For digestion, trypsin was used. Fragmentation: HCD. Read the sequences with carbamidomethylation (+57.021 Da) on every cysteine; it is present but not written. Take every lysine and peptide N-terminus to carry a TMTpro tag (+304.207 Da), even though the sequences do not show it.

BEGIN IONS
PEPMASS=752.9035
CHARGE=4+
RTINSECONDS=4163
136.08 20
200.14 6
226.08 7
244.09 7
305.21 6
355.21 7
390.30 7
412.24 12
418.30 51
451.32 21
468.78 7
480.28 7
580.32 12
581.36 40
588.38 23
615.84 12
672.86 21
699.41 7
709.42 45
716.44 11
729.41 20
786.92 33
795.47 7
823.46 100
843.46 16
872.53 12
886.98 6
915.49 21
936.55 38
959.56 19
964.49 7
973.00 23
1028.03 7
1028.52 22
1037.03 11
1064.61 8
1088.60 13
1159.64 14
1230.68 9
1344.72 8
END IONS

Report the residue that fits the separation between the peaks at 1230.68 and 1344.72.
The gap is 114.04, which matches asparagine (N), residue mass 114.04.

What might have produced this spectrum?
IYQNIQDGSLDLNAAESGVQHK - 0.99

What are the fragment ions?
b4 = 823.46, b1 = 418.30, b3 = 709.42, b2 = 581.36, b5 = 936.55, y12 2+ = 786.92, y2 = 588.38, y16 2+ = 973.00, y17-NH3 2+ = 1028.52, y10 2+ = 672.86, y1 = 451.32, y15 2+ = 915.49, imm(Y) = 136.08, y11 2+ = 729.41, y6 = 959.56, y13 2+ = 843.46, y8 = 1159.64, y7 = 1088.60, y9 2+ = 615.84, y5 = 872.53, y8 2+ = 580.32, y3 = 716.44, y17 2+ = 1037.03, y9 = 1230.68, y10 = 1344.72, b6 = 1064.61, a4 = 795.47, y17-H2O 2+ = 1028.03, y3-NH3 = 699.41, y6 2+ = 480.28, a1 = 390.30, internal-QD = 244.09, y16-NH3 2+ = 964.49, y14 2+ = 886.98, tag ion = 305.21